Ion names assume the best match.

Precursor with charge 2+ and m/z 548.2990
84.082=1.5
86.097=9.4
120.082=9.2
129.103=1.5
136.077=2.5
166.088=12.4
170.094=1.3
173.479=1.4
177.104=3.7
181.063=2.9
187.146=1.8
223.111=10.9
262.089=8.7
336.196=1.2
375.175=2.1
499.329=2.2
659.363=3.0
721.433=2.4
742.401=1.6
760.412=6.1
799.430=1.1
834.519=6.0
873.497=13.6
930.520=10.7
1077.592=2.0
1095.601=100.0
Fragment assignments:
166.088 → y1
223.111 → y2
336.196 → y3
721.433 → y7
834.519 → y8
262.089 → b2
375.175 → b3
659.363 → b6
760.412 → b7
873.497 → b8
930.520 → b9
742.401 → b7-H2O
1095.601 → prec
84.082 → K-NH3 immonium
86.097 → L/I immonium
120.082 → F immonium
Interpretation: NM(+15.99)IKGVTLGF
Match confidence: 99%
Elemental formula: C49H82N12O14S
Calculated monoisotopic mass: 1094.5794 Da
Error: +3.7 ppm
Intensity explained: 91%
Cleavages seen: 6 of 9
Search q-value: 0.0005
From protein: Large ribosomal subunit protein uL6 (RPL9, P32969)
Protein positions: 79-88
Species: Homo sapiens
Observed mass: 1094.583 Da

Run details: Species of origin: Homo sapiens. Undigested sample; no protease applied. Source instrument: Orbitrap Fusion.